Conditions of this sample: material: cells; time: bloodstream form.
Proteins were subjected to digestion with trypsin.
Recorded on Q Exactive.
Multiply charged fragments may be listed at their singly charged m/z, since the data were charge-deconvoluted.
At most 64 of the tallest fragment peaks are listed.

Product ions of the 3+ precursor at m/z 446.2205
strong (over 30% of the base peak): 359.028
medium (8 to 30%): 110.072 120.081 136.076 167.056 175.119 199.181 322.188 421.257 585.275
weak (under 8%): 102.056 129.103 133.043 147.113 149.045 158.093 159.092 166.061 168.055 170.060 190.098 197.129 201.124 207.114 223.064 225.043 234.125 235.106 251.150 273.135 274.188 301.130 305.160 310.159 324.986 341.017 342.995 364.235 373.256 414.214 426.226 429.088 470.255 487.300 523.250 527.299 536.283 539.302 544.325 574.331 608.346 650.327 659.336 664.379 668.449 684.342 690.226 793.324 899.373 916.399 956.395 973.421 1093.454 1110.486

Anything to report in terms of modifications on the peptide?
Reportable modification: yes; carbamidomethylation on C5.

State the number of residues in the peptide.
10 residues.

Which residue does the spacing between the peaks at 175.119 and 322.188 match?
Gap of 147.069 observed, consistent with residue mass 147.068 for phenylalanine (F).

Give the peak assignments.
175.119 -> y1 +R | 322.188 -> y2 +F | 421.257 -> y3 +V | 536.283 -> y4 +D | 650.327 -> y5 +N | 973.421 -> y7 +YC[+57.0215] | 1110.486 -> y8 +H | 364.235 -> b3 +LIH | 527.299 -> b4 +Y | 916.399 -> b7 +C[+57.0215]ND | 158.093 -> y1-NH3 | 305.160 -> y2-NH3 | 793.324 -> y6-NH3 | 956.395 -> y7-NH3 | 1093.454 -> y8-NH3 | 899.373 -> b7-NH3 | 199.181 -> a2 | 414.214 -> internal-IHY | 110.072 -> H immonium | 120.081 -> F immonium | 133.043 -> C(cam) immonium | 136.076 -> Y immonium

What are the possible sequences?
LIHYC[+57.0215]NDVFR
Conf.: high